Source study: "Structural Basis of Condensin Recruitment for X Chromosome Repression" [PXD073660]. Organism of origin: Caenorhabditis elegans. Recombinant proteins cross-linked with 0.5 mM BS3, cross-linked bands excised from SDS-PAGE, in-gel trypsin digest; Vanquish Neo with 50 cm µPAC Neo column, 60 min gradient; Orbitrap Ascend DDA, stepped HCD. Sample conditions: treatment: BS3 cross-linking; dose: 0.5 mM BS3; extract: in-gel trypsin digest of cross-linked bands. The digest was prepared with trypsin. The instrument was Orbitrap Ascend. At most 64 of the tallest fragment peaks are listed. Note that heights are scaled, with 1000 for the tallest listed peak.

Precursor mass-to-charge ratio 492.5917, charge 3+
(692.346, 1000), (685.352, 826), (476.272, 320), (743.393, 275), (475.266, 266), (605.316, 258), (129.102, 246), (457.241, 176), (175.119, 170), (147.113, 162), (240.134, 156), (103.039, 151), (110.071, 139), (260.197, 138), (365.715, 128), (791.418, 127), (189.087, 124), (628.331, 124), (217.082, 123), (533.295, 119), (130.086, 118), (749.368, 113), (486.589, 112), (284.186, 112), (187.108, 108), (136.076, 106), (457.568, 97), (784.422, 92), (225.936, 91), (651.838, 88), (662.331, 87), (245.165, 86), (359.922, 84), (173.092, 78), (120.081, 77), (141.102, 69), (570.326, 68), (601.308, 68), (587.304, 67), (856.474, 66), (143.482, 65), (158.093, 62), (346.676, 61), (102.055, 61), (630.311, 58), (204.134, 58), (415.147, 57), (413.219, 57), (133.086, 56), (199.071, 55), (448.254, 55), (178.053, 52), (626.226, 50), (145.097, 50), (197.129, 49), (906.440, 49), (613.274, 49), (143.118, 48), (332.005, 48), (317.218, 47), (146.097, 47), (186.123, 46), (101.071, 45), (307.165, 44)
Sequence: [+57.0215]-AKAELDVSESELK
Est. probability: 0.40
Could also be: AK[+57.0215]AELDVSESELK (confidence 0.30); none of these (confidence 0.30)
Same sequence; the site is what is uncertain.
Neutral mass: 1474.753 Da
Fragment assignments (best match): a(1) at 101.071, imm. E at 102.055, b(2)-H2O++ at 120.081, y(1)-H2O at 129.102, y(1)-NH3 at 130.086, y(1) at 147.113, int. VS at 187.108, int. SE-CO at 189.087, int. SE-H2O at 199.071, int. SE at 217.082, b(2)-NH3 at 240.134, y(2) at 260.197, y(6)++ at 346.676, b(4) at 457.241, y(4) at 476.272, precursor-H2O+++ at 486.589, b(5) at 570.326, y(5)-H2O at 587.304, y(11)-H2O++ at 601.308, y(5) at 605.316, b(6) at 685.352, y(6) at 692.346, b(7) at 784.422, y(7) at 791.418, y(8) at 906.440